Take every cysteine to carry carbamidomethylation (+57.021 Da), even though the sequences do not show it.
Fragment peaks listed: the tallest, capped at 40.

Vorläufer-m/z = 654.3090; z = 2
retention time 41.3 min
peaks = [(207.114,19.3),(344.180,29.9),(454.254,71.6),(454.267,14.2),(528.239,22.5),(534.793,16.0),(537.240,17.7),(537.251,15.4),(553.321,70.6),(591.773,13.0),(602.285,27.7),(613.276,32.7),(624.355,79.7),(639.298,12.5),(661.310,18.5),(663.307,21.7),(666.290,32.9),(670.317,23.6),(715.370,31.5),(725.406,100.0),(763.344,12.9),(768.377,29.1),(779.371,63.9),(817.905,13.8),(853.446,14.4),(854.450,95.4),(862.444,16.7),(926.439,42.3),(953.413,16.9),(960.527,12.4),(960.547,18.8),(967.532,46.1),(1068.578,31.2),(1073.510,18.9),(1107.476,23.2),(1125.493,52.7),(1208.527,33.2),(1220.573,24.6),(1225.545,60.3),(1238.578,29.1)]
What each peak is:
- y6, 779.371
- y7, 926.439
- y5, 666.290
- y6-CH4SO, 715.370
- y9-NH3++, 602.285
- y9, 1220.573
- a2, 207.114
- y8, 1073.510
- y4, 537.240
- y7-CH4SO, 862.444
- y8++, 537.251
Putative peptide: SFFFLEM(ox)NTR, probability 0.99
Precursor error: +1.4 ppm
Matched intensity: 23%
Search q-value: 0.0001
Taxon: Caulobacter vibrioides

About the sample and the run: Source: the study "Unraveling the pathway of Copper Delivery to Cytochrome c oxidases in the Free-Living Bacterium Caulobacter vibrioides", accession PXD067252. Biological source: Caulobacter vibrioides NA1000. Conditions of this sample: strain: NA1000; material: whole cells. For digestion, trypsin was used. Spectra were acquired on timsTOF Pro.